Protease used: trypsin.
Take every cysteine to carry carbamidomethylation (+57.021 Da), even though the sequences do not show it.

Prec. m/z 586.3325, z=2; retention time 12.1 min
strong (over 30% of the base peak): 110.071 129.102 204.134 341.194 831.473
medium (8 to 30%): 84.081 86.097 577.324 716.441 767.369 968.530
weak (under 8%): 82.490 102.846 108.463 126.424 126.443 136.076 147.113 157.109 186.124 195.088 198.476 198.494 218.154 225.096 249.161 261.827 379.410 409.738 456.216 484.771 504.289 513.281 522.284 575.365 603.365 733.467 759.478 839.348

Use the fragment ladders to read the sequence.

Taking the precursor at m/z 586.3325 with its charge of 2+, we get a neutral mass of 1170.650 Da.

In the y series, reading runs from the C-terminus and begins at water plus a proton (19.018):
y1 147.113: +128.095 = K
y2 204.134: +57.021 = G
y3 341.194: +137.060 = H
y4 456.216: +115.022 = D
Subtracting the last y ion from MH+: 715.44 = a gap that this step does not resolve

b fragments, read from the N-terminus, starting with one proton (1.007):
b 504.289: +503.282 = a gap that this step does not resolve
b 603.365: +99.076 = V
b 716.441: +113.076 = L/I
b 831.473: +115.032 = D
b 968.530: +137.057 = H
Taking water and the last b ion from MH+ leaves 185.12 = possibly G + K (order not shown)

Putting the steps together: {503.282}VLDHGK. This is not a full sequence. Read L as L or I.

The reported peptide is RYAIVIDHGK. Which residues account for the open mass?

503.282: RYAI, 503.286 by calculation
Whole peptide: calculated 1170.651 Da, measured 1170.650.

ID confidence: 99%
Annotated peaks: 84.081 [Imm-K-NH3], 86.097 [Imm-L/I], 110.071 [Imm-H], 129.102 [y(1)-H2O], 136.076 [Imm-Y], 147.113 [y(1)], 186.124 [y(2)-H2O], 195.088 [int HG], 204.134 [y(2)], 341.194 [y(3)], 456.216 [y(4)], 484.771 [b(8)++], 504.289 [b(4)], 513.281 [b(9)++], 575.365 [a(5)], 577.324 [prec-H2O++], 603.365 [b(5)], 716.441 [b(6)], 831.473 [b(7)], 968.530 [b(8)]